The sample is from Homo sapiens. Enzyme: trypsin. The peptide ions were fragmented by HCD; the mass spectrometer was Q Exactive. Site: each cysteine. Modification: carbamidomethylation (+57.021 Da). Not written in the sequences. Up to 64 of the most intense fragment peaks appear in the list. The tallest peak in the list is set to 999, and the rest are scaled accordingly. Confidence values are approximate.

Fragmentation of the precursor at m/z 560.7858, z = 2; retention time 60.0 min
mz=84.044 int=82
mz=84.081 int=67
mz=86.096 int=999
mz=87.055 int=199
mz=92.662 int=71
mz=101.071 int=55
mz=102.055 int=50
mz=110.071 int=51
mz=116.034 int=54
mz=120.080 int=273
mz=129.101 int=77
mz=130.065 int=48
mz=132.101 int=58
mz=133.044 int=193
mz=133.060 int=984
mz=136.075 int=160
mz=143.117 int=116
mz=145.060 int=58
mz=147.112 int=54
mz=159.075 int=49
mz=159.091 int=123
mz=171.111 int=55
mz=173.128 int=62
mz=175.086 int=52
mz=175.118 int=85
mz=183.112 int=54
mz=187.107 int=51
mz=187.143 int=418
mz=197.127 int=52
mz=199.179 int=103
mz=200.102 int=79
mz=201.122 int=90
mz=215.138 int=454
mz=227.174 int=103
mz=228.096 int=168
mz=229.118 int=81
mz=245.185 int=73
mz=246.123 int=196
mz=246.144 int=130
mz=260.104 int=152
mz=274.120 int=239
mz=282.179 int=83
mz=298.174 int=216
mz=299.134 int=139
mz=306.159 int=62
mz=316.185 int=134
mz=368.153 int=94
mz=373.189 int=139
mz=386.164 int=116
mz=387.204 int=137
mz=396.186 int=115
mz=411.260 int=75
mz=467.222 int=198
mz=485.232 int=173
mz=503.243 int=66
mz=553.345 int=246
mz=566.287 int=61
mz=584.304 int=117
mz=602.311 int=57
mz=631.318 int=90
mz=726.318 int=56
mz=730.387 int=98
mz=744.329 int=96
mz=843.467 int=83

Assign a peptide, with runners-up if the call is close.
* SGTASVVCLLN 99%

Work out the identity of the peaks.
86.096 immonium L/I
87.055 immonium N
116.034 y1-NH3
133.044 immonium C(cam)
133.060 y1
145.060 b2
228.096 b3-H2O
229.118 y2-NH3
246.144 y2
299.134 b4-H2O
373.189 internal VCL
386.164 b5-H2O
387.204 internal CLL
485.232 b6-H2O
503.243 b6
584.304 b7-H2O
602.311 b7
744.329 b8-H2O

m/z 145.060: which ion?
m/z 145.060 is due to b2, that is, the first 2 residues (SG), charge 1+.

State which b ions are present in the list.
b2, b6 and b7.

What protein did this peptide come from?
Immunoglobulin kappa constant (IGKC, P01834), residues 20 to 30; number of other genes with the same peptide: 1.

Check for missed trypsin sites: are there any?
Zero.